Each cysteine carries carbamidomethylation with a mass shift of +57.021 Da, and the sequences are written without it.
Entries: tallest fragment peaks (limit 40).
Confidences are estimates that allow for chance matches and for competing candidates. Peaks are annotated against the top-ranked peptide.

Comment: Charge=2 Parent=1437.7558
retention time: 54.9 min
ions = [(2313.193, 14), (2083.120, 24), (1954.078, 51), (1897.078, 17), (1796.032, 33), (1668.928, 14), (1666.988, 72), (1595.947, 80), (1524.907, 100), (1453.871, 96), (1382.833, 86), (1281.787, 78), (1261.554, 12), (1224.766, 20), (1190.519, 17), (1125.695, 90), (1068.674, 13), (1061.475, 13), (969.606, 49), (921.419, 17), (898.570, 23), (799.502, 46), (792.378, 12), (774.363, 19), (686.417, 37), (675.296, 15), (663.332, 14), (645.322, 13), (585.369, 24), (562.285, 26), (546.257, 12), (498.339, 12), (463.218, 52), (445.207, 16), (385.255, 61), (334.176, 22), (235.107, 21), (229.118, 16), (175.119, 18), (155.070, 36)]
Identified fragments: y(1) (175.119); y(3) (385.255); y(4) (498.339); y(5) (585.369); y(6) (686.417); y(7) (799.502); y(8) (898.570); y(9) (969.606); y(10) (1068.674); y(11) (1125.695); y(12) (1224.766); y(13) (1281.787); y(14) (1382.833); y(15) (1453.871); y(16) (1524.907); y(17) (1595.947); y(18) (1666.988); y(19) (1796.032); y(20) (1897.078); y(21) (1954.078); y(22) (2083.120); b(2) (235.107); b(3) (334.176); b(4) (463.218); b(5) (562.285); b(6) (663.332); b(7) (792.378); b(8) (921.419); b(4)-H2O (445.207); b(6)-H2O (645.322); b(7)-H2O (774.363); b(10)-H2O (1061.475); b(11)-H2O (1190.519); b(12)-H2O (1261.554); internal-VE (229.118)
Shortlist:
1. SFVEVTEEGTEAAAATGVGVAVITSLPIR	0.50
2. SFVEVTEEGTEAAAATGVGVAVLTSLPIR	0.50
I/L variants: identical fragment masses.
Precursor neutral mass: 2873.497 Da

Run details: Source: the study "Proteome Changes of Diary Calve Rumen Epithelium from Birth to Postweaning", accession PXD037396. Material from Bos taurus was analysed. Experimental condition: strain: Holstein; material: rumen epithelium. Cleaved with trypsin. Data were collected with HCD fragmentation on Q Exactive HF.